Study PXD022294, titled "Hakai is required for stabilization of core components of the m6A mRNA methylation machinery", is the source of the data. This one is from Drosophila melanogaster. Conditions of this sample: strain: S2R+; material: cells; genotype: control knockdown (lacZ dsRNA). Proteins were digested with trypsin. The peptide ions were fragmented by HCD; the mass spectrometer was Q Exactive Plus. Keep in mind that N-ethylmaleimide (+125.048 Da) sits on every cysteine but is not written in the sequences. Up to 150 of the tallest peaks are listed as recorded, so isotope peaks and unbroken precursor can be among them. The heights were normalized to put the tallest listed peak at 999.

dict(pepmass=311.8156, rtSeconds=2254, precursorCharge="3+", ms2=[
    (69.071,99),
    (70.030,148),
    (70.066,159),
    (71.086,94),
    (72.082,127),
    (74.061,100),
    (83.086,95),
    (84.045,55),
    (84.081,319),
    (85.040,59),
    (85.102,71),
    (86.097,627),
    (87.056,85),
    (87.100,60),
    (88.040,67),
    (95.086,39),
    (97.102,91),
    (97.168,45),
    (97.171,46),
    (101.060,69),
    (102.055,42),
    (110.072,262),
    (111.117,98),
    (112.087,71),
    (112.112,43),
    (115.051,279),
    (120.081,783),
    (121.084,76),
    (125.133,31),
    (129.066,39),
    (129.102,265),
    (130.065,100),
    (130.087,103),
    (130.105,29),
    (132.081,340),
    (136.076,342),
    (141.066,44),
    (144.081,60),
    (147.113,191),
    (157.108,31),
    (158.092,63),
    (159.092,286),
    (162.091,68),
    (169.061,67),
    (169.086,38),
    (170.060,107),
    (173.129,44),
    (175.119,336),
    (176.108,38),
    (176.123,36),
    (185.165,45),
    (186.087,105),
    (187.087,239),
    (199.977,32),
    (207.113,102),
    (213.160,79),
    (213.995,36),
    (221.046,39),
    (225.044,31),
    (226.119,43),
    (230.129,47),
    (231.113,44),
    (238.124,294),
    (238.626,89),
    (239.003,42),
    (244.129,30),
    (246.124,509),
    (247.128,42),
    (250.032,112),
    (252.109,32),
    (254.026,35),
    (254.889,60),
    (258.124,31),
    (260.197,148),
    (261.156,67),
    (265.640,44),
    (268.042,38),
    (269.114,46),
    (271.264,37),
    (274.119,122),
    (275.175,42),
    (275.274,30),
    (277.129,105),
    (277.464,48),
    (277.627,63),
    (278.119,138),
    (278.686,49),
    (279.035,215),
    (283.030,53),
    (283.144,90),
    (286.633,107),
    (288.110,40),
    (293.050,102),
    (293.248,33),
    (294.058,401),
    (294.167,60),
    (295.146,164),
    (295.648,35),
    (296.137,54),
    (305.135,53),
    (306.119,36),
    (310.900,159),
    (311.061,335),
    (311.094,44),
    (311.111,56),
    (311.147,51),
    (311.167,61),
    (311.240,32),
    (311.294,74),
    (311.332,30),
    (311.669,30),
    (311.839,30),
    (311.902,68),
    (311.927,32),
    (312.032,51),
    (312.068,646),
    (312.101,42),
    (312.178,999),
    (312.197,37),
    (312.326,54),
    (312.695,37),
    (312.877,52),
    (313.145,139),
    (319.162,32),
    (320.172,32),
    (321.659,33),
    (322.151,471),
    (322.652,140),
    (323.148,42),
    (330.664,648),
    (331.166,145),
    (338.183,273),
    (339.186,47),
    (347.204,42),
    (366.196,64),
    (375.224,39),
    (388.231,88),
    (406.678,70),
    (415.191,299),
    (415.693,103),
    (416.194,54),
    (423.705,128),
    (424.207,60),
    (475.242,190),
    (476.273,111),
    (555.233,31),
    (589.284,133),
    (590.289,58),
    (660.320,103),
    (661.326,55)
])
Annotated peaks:
y1 175.119
y2 338.183
y3 475.242
y3++ 238.124
y4 589.284
y4++ 295.146
y5 660.320
y5++ 330.664
y6++ 423.705
b2 274.119
y1-H2O 157.108
y1-NH3 158.092
y2-H2O 320.172
y4-NH3++ 286.633
y5-NH3++ 322.151
y6-NH3++ 415.191
a2 246.124
internal ANH 323.148
Imm-N 87.056
Imm-H 110.072
Imm-R-NH3 112.087
Imm-Y 136.076
Imm-W 159.092
y1 isotope 176.123
y3++ isotope 238.626
a2 isotope 247.128
y4++ isotope 295.648
y5-NH3++ isotope 322.652
y5++ isotope 331.166
y2 isotope 339.186
y6-NH3++ isotope 415.693
y6-NH3++ 2nd isotope 416.194
y6++ isotope 424.207
y4 isotope 590.289
y5 isotope 661.326
Likeliest peptide: SWANHYR
Match probability: 0.99
PTMs: none
Molecular formula: C42H56N14O11
Precursor mass error: -0.4 ppm
Protein: Myosin heavy chain 95F (jar, Q01989)
Order not shown by the fragments: none